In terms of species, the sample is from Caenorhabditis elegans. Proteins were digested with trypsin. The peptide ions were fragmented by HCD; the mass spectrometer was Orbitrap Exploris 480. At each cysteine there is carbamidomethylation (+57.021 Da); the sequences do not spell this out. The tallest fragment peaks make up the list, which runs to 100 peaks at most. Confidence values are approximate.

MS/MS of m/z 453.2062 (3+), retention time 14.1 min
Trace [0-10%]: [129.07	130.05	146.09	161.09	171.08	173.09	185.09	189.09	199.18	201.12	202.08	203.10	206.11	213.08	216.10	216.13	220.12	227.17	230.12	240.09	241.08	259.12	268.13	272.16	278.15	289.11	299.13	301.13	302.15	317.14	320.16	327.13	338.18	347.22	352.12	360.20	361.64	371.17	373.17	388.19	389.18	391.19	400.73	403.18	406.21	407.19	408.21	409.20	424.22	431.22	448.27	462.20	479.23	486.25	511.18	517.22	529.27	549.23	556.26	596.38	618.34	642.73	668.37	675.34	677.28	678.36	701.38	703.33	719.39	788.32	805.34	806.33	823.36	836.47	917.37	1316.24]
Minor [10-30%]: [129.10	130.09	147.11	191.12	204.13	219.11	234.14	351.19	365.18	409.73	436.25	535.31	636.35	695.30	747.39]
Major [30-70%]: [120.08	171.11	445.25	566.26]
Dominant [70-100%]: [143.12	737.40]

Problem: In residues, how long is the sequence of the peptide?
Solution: Residue count: 12.

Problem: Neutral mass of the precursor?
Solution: The m/z less the proton mass (1.00728), all multiplied by 3, is 1356.597 Da.

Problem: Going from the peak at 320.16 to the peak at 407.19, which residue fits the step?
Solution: They sit 87.03 apart, and that matches serine (S) (residue mass 87.03).

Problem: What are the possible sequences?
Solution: FATSQQESNSMK - 99%

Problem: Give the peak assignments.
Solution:
120.08,imm(F)
566.26,y5
695.30,y6
219.11,b2
147.11,y1
191.12,a2
129.10,y1-H2O
130.09,y1-NH3
365.18,y3
320.16,b3
389.18,b4-H2O
806.33,y7-NH3
479.23,y4
278.15,y2
805.34,y7-H2O
823.36,y7
677.28,y6-H2O
299.13,int. TSQ-H2O
403.18,y7-H2O^2+
317.14,int. TSQ
462.20,y4-NH3
407.19,b4
302.15,b3-H2O
289.11,int. SNS
549.23,y5-NH3

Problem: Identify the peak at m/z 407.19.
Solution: m/z 407.19 is identified as b4, representing the first 4 residues (FATS), charge 1+.

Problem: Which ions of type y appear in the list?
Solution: y1, y2, y3, y4, y5, y6 and y7.

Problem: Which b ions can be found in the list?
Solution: b2, b3 and b4.

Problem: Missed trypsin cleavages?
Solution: The peptide contains none.